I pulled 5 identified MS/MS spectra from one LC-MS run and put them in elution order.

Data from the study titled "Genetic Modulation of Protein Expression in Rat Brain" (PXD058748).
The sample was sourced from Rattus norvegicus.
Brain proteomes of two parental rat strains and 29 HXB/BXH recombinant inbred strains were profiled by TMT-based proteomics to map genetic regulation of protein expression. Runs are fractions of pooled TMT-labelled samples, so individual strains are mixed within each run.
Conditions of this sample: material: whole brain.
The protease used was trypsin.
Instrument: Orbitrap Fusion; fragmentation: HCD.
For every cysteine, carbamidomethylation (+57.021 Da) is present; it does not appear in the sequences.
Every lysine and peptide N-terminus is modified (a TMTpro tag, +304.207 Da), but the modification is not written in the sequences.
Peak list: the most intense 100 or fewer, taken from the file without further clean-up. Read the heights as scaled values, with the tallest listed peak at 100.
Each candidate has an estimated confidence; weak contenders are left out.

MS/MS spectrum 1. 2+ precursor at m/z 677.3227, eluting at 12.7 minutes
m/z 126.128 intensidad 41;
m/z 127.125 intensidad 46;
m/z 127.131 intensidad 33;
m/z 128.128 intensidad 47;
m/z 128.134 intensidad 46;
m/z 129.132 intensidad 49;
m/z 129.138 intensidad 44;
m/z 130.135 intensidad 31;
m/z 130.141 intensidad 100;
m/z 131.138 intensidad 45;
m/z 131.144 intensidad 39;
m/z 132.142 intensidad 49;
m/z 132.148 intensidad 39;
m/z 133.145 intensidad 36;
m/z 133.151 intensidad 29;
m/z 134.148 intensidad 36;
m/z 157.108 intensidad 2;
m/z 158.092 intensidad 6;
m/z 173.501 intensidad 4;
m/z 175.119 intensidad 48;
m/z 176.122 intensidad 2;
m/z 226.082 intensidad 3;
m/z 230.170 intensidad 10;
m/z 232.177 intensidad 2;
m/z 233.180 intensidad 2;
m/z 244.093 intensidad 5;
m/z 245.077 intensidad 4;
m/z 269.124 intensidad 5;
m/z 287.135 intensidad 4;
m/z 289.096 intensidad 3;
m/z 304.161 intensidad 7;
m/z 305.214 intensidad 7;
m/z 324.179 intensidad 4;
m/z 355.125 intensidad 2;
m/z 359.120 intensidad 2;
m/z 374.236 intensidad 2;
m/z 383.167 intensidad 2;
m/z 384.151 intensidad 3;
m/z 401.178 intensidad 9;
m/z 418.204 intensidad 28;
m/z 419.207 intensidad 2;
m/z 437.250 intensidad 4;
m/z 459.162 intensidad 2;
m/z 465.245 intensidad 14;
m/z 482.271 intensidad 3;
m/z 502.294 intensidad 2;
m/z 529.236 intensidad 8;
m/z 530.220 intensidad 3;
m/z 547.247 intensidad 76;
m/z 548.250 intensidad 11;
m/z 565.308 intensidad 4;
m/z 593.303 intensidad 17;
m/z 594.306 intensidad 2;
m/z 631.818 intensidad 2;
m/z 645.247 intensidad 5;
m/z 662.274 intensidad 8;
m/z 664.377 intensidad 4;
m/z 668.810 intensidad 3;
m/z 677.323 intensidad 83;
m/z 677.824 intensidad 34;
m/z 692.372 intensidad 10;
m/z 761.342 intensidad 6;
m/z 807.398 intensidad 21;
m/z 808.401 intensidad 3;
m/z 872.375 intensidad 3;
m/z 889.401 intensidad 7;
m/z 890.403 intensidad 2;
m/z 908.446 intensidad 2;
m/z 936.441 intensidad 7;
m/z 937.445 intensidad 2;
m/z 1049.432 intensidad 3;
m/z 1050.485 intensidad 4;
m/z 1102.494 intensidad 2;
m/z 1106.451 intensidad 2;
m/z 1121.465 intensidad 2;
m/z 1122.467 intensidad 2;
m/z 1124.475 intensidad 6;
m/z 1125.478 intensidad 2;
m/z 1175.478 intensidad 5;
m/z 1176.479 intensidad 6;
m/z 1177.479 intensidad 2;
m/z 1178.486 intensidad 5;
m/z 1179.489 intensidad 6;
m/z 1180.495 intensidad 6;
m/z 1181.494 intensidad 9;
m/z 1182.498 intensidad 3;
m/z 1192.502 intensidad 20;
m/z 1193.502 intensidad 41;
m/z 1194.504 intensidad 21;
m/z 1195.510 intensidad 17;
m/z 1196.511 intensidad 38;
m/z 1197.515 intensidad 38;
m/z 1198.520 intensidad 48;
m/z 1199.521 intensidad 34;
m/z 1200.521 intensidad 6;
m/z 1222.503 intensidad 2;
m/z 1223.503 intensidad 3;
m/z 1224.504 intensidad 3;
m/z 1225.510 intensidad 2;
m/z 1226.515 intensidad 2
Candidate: CQVDENER (very high, 99%)
PTMs: only the fixed ones
Molecular formula: C47[13C]7H89N15[15N]2O21S
Precursor error: -0.5 ppm
Source protein: Sodium/potassium/calcium exchanger 2 (Slc24a2, O54701)
Protein positions: 395-402
Ion assignments:
y1+ +R: 175.119
y2+ +E: 304.161
y3+ +N: 418.204
y4+ +E: 547.247
y5+ +D: 662.274
y6+ +V: 761.342
y7+ +Q: 889.401
b1+ +C: 465.245
b2+ +Q: 593.303
b3+ +V: 692.372
b4+ +D: 807.398
b5+ +E: 936.441
b6+ +N: 1050.485
y1-H2O+: 157.108
y1-NH3+: 158.092
y2-NH3+: 287.135
y3-NH3+: 401.178
y4-H2O+: 529.236
y4-NH3+: 530.220
y5-NH3+: 645.247
y7-NH3+: 872.375
a1+: 437.250
a2+: 565.308
a3+: 664.377
a5+: 908.446
precursor-NH3++: 668.810
precursor++: 677.323
int. EN-H2O: 226.082
int. EN: 244.093
int. DE: 245.077
int. DEN: 359.120
whole tag: 305.214
reporter ion: 126.128
reporter ion: 127.125
reporter ion: 127.131
reporter ion: 128.128
reporter ion: 128.134
reporter ion: 129.132
reporter ion: 129.138
reporter ion: 130.135
reporter ion: 130.141
reporter ion: 131.138
reporter ion: 131.144
reporter ion: 132.142
reporter ion: 132.148
reporter ion: 133.145
reporter ion: 133.151
reporter ion: 134.148
y1+ isotope: 176.122
y3+ isotope: 419.207
y4+ isotope: 548.250
b2+ isotope: 594.306
precursor++ isotope: 677.824
b4+ isotope: 808.401
y7+ isotope: 890.403
b5+ isotope: 937.445

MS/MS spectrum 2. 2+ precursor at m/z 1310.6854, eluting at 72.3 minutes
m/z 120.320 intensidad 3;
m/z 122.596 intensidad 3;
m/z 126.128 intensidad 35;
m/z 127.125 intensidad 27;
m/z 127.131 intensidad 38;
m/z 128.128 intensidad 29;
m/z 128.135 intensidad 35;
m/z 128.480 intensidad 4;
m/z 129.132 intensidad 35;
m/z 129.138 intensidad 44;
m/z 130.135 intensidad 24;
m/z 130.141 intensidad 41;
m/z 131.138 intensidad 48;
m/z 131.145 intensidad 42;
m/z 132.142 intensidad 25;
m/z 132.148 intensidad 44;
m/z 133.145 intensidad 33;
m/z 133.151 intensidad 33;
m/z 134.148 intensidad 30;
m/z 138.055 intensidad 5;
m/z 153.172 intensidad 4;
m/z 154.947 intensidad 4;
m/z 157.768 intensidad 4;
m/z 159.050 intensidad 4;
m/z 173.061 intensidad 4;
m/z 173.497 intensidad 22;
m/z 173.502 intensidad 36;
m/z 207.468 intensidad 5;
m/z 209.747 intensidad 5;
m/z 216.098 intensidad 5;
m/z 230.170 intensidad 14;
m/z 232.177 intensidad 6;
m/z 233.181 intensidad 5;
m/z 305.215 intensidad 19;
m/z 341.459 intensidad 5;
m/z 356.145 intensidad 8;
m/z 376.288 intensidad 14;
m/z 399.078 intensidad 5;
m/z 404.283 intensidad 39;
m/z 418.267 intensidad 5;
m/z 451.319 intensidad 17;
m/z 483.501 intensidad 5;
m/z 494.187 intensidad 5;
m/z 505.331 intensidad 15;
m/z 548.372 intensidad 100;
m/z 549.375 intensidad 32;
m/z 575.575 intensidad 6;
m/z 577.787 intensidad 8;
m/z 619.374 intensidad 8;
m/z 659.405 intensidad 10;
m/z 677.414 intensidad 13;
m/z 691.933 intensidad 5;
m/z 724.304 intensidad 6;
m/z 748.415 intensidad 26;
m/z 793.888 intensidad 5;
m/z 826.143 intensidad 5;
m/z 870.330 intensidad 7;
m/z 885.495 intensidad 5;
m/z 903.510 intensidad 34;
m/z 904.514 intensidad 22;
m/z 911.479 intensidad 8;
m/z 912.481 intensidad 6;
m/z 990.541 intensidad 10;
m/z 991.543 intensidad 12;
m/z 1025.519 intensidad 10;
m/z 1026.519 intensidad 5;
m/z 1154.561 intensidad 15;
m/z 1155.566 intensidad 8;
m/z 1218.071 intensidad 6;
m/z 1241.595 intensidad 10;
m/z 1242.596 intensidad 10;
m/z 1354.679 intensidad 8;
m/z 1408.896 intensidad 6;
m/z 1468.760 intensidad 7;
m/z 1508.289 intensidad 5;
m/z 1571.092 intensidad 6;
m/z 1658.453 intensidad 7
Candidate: VTNEYNESLLYSPEEPK (very high, 99%)
PTMs: only the fixed ones
Molecular formula: C105[13C]14H184N22[15N]4O39
Precursor error: -0.1 ppm
Source protein: NAD kinase 2, mitochondrial (Nadk2, Q1HCL7)
Protein positions: 339-355
Ion assignments:
y1+ +K: 451.319
y2+ +P: 548.372
y3+ +E: 677.414
y5+ +PE: 903.510
y6+ +S: 990.541
b1+ +V: 404.283
b2+ +T: 505.331
b3+ +N: 619.374
b4+ +E: 748.415
b5+ +Y: 911.479
b6+ +N: 1025.519
b7+ +E: 1154.561
b8+ +S: 1241.595
b9+ +L: 1354.679
y3-H2O+: 659.405
y5-H2O+: 885.495
a1+: 376.288
int. TN: 216.098
int. PEE: 356.145
int. YNES: 494.187
whole tag: 305.215
reporter ion: 126.128
reporter ion: 127.125
reporter ion: 127.131
reporter ion: 128.128
reporter ion: 128.135
reporter ion: 129.132
reporter ion: 129.138
reporter ion: 130.135
reporter ion: 130.141
reporter ion: 131.138
reporter ion: 131.145
reporter ion: 132.142
reporter ion: 132.148
reporter ion: 133.145
reporter ion: 133.151
reporter ion: 134.148
y2+ isotope: 549.375
y5+ isotope: 904.514
b5+ isotope: 912.481
b6+ isotope: 1026.519
b7+ isotope: 1155.566
b8+ isotope: 1242.596

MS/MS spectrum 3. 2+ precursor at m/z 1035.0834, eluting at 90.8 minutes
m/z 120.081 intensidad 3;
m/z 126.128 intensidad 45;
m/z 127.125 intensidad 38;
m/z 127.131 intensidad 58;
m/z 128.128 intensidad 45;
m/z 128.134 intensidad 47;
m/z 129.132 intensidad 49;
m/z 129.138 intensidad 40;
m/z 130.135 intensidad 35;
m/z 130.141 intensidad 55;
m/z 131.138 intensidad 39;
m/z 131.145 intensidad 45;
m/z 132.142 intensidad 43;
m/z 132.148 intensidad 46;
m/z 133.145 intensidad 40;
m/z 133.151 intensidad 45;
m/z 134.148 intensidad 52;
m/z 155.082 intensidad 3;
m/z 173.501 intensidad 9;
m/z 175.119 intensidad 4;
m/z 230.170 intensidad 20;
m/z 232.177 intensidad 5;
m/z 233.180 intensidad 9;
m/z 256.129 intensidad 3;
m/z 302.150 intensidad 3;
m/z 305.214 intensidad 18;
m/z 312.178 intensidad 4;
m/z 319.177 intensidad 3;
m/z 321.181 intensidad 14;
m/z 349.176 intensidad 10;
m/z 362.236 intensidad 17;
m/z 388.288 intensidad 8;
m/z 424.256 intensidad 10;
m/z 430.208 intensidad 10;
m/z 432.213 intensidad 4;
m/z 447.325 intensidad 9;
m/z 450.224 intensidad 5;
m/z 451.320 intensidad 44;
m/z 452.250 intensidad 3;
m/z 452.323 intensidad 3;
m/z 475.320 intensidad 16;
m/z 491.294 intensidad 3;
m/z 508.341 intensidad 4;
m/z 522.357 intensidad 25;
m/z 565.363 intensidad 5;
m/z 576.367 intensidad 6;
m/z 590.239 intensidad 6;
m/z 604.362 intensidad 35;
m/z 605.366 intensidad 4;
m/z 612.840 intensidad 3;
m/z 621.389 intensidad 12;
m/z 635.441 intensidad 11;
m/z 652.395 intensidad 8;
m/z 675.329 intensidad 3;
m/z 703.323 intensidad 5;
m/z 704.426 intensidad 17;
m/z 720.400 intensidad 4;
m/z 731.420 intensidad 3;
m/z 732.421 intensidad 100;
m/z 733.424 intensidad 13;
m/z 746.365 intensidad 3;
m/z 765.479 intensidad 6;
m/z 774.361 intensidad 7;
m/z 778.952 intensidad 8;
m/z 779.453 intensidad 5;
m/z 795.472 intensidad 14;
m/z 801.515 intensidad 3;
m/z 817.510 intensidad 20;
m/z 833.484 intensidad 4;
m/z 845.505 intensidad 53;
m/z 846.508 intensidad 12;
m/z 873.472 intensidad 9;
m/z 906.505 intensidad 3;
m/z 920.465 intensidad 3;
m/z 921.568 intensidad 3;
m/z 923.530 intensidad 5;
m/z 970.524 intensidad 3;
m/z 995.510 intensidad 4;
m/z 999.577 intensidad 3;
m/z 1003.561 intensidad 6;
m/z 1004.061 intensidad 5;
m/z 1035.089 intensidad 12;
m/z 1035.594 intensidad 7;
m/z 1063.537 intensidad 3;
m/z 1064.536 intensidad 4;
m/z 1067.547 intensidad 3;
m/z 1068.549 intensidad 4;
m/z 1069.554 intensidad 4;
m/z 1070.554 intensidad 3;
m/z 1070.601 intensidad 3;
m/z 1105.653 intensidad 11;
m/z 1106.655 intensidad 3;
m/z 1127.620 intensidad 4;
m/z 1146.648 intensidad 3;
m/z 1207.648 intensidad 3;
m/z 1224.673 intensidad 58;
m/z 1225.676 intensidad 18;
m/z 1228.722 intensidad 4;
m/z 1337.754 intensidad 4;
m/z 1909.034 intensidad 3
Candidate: GLEQIPGFQCLAK (high, 90%)
PTMs: only the fixed ones
Molecular formula: C81[13C]14H155N19[15N]4O25S
Precursor error: -5.5 ppm
Source protein: Serine hydrolase RBBP9 (Rbbp9, O88350)
Protein positions: 30-42
Ion assignments:
y1+ +K: 451.320
y2+ +A: 522.357
y3+ +L: 635.441
y4+ +C: 795.472
y5+ +Q: 923.530
y6+ +F: 1070.601
y7+ +G: 1127.620
y8+ +P: 1224.673
y8++: 612.840
y9+ +I: 1337.754
b1+ +G: 362.236
b2+ +L: 475.320
b3+ +E: 604.362
b4+ +Q: 732.421
b5+ +I: 845.505
b7+ +PG: 999.577
b8+ +F: 1146.648
y5-NH3+: 906.505
y8-NH3+: 1207.648
a2+: 447.325
a3+: 576.367
a4+: 704.426
a5+: 817.510
precursor++: 1035.089
int. PG: 155.082
int. PGF: 302.150
int. PGFQ: 430.208
int. PGFQC: 590.239
int. PGFQCL: 703.323
immonium F: 120.081
whole tag: 305.214
reporter ion: 126.128
reporter ion: 127.125
reporter ion: 127.131
reporter ion: 128.128
reporter ion: 128.134
reporter ion: 129.132
reporter ion: 129.138
reporter ion: 130.135
reporter ion: 130.141
reporter ion: 131.138
reporter ion: 131.145
reporter ion: 132.142
reporter ion: 132.148
reporter ion: 133.145
reporter ion: 133.151
reporter ion: 134.148
y1+ isotope: 452.323
b3+ isotope: 605.366
b4+ isotope: 733.424
b5+ isotope: 846.508
precursor++ isotope: 1035.594
y8+ isotope: 1225.676

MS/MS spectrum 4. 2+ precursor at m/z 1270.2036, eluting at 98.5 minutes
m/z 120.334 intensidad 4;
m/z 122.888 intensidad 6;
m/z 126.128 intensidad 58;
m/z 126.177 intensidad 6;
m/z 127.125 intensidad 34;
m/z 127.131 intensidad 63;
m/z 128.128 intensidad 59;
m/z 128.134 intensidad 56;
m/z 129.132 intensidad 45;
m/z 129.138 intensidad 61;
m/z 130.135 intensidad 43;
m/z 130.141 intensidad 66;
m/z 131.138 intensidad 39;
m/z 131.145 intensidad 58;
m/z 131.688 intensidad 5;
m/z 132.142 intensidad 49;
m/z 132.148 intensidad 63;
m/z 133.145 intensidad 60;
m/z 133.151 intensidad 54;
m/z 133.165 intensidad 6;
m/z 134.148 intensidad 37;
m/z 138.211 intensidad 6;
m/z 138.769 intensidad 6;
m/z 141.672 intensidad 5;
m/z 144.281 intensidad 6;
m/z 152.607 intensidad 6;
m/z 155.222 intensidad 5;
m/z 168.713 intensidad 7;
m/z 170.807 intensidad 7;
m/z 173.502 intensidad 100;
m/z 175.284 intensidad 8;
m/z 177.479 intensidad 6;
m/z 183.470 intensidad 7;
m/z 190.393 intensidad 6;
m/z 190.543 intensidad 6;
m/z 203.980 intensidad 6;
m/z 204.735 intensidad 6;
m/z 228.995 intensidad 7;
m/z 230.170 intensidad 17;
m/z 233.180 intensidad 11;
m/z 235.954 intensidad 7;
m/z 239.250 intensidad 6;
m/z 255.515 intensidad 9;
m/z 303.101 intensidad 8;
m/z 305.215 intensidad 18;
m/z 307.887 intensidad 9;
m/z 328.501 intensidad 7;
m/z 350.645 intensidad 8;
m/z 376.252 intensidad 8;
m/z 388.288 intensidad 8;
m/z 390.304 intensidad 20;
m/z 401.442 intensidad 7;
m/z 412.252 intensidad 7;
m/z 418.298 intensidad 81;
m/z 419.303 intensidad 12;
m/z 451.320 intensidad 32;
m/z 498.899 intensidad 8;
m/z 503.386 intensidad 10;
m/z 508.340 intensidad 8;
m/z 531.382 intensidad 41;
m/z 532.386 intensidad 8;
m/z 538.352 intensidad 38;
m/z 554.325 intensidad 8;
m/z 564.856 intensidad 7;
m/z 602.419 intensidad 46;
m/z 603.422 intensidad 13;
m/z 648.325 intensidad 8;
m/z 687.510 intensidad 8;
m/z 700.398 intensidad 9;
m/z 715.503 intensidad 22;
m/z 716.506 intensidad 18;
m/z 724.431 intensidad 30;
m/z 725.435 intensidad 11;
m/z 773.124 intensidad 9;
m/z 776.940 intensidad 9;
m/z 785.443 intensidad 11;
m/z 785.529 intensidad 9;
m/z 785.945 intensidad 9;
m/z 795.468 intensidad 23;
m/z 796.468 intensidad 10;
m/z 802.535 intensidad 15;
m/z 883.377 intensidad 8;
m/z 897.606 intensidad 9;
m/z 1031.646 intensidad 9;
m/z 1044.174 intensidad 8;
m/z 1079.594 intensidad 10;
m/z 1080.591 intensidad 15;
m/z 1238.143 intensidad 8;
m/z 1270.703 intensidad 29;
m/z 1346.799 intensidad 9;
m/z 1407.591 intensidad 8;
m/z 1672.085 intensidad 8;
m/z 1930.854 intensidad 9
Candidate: LIALSIDSVEDHFAWSK (very high, 99%)
PTMs: only the fixed ones
Molecular formula: C105[13C]14H185N23[15N]4O33
Precursor error: -2.1 ppm
Source protein: Peroxiredoxin-6 (Prdx6, O35244)
Protein positions: 68-84
Ion assignments:
y1+ +K: 451.320
y2+ +S: 538.352
y3+ +W: 724.431
y4+ +A: 795.468
y6+ +HF: 1079.594
b1+ +L: 418.298
b2+ +I: 531.382
b3+ +A: 602.419
b4+ +L: 715.503
b5+ +S: 802.535
b6-H2O+: 897.606
a1+: 390.304
a2+: 503.386
a4+: 687.510
whole tag: 305.215
reporter ion: 126.128
reporter ion: 127.125
reporter ion: 127.131
reporter ion: 128.128
reporter ion: 128.134
reporter ion: 129.132
reporter ion: 129.138
reporter ion: 130.135
reporter ion: 130.141
reporter ion: 131.138
reporter ion: 131.145
reporter ion: 132.142
reporter ion: 132.148
reporter ion: 133.145
reporter ion: 133.151
reporter ion: 134.148
b1+ isotope: 419.303
b2+ isotope: 532.386
b3+ isotope: 603.422
b4+ isotope: 716.506
y3+ isotope: 725.435
y4+ isotope: 796.468

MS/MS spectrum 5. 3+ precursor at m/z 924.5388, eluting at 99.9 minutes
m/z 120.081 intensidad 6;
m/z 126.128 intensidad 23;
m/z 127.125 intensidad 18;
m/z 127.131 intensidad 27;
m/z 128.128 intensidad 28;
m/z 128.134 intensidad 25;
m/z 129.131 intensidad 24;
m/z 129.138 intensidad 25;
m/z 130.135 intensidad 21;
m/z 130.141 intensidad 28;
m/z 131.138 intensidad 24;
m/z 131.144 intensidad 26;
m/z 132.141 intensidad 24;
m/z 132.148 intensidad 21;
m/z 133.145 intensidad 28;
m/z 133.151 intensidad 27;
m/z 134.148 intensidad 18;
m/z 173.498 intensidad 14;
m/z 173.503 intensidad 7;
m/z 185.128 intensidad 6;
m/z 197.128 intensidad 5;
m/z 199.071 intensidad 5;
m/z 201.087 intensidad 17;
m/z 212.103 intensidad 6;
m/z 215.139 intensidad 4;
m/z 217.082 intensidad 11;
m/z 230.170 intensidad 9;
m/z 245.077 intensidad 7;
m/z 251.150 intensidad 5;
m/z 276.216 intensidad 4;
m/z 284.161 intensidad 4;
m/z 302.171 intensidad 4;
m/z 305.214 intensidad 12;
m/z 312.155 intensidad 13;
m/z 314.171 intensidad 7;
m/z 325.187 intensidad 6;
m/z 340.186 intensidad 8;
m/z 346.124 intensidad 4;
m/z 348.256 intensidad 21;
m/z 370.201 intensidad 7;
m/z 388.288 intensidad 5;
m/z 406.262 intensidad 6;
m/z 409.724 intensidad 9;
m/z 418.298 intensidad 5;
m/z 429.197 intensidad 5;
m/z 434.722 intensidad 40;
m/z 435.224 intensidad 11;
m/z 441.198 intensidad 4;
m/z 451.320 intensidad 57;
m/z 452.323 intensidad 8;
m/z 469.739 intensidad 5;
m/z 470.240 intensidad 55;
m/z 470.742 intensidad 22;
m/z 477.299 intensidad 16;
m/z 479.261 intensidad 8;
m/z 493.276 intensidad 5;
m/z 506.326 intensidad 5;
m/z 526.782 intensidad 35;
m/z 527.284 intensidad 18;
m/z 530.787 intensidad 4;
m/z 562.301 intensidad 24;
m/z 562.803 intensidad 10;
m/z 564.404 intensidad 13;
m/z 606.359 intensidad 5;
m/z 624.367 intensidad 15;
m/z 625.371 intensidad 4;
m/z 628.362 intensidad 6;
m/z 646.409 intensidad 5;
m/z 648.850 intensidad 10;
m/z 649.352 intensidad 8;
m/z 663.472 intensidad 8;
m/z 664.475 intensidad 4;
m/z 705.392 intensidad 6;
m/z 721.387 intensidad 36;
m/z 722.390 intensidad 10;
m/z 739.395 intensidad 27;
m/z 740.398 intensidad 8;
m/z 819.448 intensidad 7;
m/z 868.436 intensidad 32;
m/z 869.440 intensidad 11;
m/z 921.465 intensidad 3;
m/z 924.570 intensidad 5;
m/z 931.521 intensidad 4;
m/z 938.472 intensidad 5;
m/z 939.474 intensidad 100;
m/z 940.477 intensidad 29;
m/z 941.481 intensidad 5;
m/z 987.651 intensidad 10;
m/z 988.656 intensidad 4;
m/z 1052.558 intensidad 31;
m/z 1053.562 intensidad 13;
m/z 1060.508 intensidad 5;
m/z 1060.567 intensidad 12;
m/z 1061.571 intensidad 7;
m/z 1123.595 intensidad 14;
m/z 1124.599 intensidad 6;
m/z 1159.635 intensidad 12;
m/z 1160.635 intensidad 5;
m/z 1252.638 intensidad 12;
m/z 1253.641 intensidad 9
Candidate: GMLDPLEVHLLDFPNIVIK (very high, 99%)
PTMs: only the fixed ones
Molecular formula: C117[13C]14H213N25[15N]4O33S
Precursor error: -0.2 ppm
Source protein: Pre-mRNA-processing-splicing factor 8 (Prpf8, G3V6H2)
Protein positions: 1867-1885
Ion assignments:
y1+ +K: 451.320
y2+ +I: 564.404
y3+ +V: 663.472
y6+ +PNI: 987.651
b2+ +GM: 493.276
b3+ +L: 606.359
b4+ +D: 721.387
b6+ +PL: 931.521
b7+ +E: 1060.567
b8+ +V: 1159.635
b9++ +H: 648.850
b10++ +L: 705.392
b12++ +LD: 819.448
int. PNI: 325.187
int. PLE: 340.186
int. LEVH: 479.261
immonium F: 120.081
whole tag: 305.214
reporter ion: 126.128
reporter ion: 127.125
reporter ion: 127.131
reporter ion: 128.128
reporter ion: 128.134
reporter ion: 129.131
reporter ion: 129.138
reporter ion: 130.135
reporter ion: 130.141
reporter ion: 131.138
reporter ion: 131.144
reporter ion: 132.141
reporter ion: 132.148
reporter ion: 133.145
reporter ion: 133.151
reporter ion: 134.148
y1+ isotope: 452.323
b9++ isotope: 649.352
y3+ isotope: 664.475
b4+ isotope: 722.390
y6+ isotope: 988.656
b7+ isotope: 1061.571
b8+ isotope: 1160.635